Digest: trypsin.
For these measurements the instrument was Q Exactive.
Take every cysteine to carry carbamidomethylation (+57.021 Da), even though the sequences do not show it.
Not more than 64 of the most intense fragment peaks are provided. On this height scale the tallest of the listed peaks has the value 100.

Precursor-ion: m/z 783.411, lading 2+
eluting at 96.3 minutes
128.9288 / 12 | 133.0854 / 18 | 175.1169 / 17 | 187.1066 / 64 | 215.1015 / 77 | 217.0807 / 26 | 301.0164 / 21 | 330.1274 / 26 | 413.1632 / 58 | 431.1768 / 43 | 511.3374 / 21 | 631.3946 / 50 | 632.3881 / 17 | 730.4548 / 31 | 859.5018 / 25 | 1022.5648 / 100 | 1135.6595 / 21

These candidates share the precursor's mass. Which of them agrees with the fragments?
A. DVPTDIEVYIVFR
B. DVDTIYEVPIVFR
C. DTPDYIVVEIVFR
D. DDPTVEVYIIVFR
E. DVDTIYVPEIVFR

The peptide is DVDTIYEVPIVFR (B). b and y ion matches: 2 for A, 9 for B, 2 for C, 1 for D and 7 for E.

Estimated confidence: confident, 99%
Fragment annotation: y1 at 175.1169, a2 at 187.1066, b2 at 215.1015, int(DT) at 217.0807, b3 at 330.1274, b4-H2O at 413.1632, b4 at 431.1768, y5 at 631.3946, y6 at 730.4548, y7 at 859.5018, y8 at 1022.5648, y9 at 1135.6595